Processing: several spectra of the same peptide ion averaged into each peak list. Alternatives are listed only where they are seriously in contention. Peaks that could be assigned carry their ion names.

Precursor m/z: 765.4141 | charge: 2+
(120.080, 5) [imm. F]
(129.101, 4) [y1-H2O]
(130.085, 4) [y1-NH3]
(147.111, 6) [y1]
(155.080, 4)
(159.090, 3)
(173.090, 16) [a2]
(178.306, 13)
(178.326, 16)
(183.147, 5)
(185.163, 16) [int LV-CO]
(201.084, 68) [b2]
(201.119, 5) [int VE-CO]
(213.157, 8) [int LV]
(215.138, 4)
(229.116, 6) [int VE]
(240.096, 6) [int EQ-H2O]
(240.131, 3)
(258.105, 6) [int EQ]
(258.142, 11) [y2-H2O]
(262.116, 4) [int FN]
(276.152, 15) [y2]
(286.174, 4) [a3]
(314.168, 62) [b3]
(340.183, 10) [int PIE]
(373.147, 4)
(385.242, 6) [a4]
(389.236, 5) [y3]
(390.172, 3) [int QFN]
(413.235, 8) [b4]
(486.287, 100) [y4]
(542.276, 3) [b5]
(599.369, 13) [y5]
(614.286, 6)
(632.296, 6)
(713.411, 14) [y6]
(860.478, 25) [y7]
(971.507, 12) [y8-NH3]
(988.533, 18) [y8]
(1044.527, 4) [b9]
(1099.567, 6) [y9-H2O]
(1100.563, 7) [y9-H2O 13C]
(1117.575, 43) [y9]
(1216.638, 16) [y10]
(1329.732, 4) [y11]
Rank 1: AELVEQFNLPIEK 0.99
Elemental formula: C70H112N16O22 | Theoretical neutral mass: 1528.8137 Da | Share of listed intensity explained: 89% | Backbone bonds with an ion: 11 of 12 | Organism: Escherichia coli

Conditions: Taxonomy: Escherichia coli. Precursors were fragmented using HCD.